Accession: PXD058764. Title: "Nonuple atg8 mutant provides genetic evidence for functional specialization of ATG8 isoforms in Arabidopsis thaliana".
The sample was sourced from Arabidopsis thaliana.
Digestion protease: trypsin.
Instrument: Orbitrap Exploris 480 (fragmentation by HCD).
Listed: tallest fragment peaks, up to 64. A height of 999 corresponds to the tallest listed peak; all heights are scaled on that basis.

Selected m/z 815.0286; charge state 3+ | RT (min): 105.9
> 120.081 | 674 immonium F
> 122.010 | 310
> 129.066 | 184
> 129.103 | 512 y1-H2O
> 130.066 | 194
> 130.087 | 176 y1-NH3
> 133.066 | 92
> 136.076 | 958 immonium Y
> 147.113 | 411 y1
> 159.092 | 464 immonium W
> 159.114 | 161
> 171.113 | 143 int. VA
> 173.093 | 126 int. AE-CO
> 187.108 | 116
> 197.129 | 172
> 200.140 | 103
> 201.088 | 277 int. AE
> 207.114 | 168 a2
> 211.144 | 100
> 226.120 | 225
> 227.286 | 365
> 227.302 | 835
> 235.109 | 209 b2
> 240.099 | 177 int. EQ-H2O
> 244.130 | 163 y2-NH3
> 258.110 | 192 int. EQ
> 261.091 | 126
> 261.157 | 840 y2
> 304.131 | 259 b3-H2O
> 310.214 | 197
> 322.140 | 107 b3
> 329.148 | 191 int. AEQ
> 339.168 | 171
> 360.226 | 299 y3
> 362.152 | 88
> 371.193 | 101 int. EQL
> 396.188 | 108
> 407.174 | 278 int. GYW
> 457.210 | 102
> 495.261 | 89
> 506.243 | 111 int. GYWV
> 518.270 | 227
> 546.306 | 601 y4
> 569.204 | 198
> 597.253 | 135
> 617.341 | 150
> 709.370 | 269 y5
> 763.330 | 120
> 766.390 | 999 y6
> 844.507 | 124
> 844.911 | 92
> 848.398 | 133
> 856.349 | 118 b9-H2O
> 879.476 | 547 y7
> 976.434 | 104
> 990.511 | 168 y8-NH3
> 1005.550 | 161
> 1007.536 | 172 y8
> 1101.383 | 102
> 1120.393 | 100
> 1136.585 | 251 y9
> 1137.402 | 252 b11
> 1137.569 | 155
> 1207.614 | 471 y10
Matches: {"FSSYGSTGSNC(mmts)VAEQLGYWVNK": "99%"}
PTMs: methylthio (MMTS) blocking on C11 | Share of listed intensity explained: 66% | Bond coverage: 13 of 21 | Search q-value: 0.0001 | Measured neutral mass: 2442.064 Da | Order not shown by the fragments: F1-S2, Y4-C11